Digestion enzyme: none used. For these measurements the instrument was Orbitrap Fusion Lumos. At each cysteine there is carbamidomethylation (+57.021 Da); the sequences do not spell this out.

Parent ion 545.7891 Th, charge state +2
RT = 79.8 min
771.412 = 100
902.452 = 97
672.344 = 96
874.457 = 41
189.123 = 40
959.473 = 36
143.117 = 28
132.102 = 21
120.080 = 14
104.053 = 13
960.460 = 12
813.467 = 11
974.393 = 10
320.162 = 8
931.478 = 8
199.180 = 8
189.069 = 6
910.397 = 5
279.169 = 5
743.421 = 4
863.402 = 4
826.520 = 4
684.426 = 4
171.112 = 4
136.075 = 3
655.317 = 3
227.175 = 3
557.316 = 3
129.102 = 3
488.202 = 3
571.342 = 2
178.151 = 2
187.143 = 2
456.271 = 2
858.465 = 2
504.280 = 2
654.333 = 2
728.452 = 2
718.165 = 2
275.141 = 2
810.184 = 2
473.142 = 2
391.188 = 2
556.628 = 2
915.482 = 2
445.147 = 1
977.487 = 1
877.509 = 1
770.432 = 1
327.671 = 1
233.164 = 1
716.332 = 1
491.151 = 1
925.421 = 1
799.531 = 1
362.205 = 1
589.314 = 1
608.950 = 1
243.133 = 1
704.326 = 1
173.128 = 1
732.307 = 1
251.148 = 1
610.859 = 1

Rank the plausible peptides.
RLWTDVMGI (prob. 0.99)

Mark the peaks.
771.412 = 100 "b6"
902.452 = 97 "b7"
672.344 = 96 "b5"
874.457 = 41 "a7"
189.123 = 40 "y2"
959.473 = 36 "b8"
143.117 = 28 "n/a"
132.102 = 21 "y1"
120.080 = 14 "n/a"
104.053 = 13 "imm M"
960.460 = 12 "n/a"
813.467 = 11 "n/a"
974.393 = 10 "n/a"
320.162 = 8 "y3"
931.478 = 8 "a8"
199.180 = 8 "n/a"
189.069 = 6 "internal MG"
910.397 = 5 "n/a"
279.169 = 5 "n/a"
743.421 = 4 "a6"
863.402 = 4 "n/a"
826.520 = 4 "n/a"
684.426 = 4 "n/a"
171.112 = 4 "y2-H2O"
136.075 = 3 "n/a"
655.317 = 3 "b5-NH3"
227.175 = 3 "n/a"
557.316 = 3 "b4"
129.102 = 3 "n/a"
488.202 = 3 "n/a"
571.342 = 2 "n/a"
178.151 = 2 "n/a"
187.143 = 2 "n/a"
456.271 = 2 "b3"
858.465 = 2 "n/a"
504.280 = 2 "n/a"
654.333 = 2 "b5-H2O"
728.452 = 2 "n/a"
718.165 = 2 "n/a"
275.141 = 2 "n/a"
810.184 = 2 "n/a"
473.142 = 2 "n/a"
391.188 = 2 "n/a"
556.628 = 2 "n/a"
915.482 = 2 "n/a"
445.147 = 1 "n/a"
977.487 = 1 "n/a"
877.509 = 1 "n/a"
770.432 = 1 "n/a"
327.671 = 1 "b5-H2O++"
233.164 = 1 "n/a"
716.332 = 1 "n/a"
491.151 = 1 "n/a"
925.421 = 1 "n/a"
799.531 = 1 "n/a"
362.205 = 1 "n/a"
589.314 = 1 "n/a"
608.950 = 1 "n/a"
243.133 = 1 "n/a"
704.326 = 1 "n/a"
173.128 = 1 "n/a"
732.307 = 1 "n/a"
251.148 = 1 "n/a"
610.859 = 1 "n/a"